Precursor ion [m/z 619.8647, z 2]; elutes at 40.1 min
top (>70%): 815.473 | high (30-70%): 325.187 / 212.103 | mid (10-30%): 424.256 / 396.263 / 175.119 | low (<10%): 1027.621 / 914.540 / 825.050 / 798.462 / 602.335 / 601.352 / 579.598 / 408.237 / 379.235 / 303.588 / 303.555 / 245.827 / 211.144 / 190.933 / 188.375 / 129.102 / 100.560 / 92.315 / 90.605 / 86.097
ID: PNLVPSITNKR (0.85) / something unlisted (0.15)
Modifications: none | Formula: C54H95N17O16 | Theoretical neutral mass: 1237.7143 Da | Matched intensity: 78% | From protein: Cytochrome c oxidase subunit 5B, mitochondrial (COX5B, P00428) | Taxon: Bos taurus | Cleavage: one end was not made by the enzyme | Order not fixed by the main ion series: P1-N2, P5-K10
Explained peaks:
* 86.097 = immonium L/I
* 175.119 = y1
* 212.103 = b2
* 325.187 = b3
* 396.263 = a4
* 408.237 = y7(2+)
* 424.256 = b4
* 815.473 = y7
* 914.540 = y8
* 1027.621 = y9

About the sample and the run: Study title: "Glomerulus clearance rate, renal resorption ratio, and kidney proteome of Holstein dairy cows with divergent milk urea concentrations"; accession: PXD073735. The biological source of the sample is Bos taurus. Sample details: strain: German Holstein; material: kidney cortex and medulla; medium: total mixed ration, 15% crude protein. The proteins underwent trypsin digestion. Instrument for these spectra: Q Exactive HF.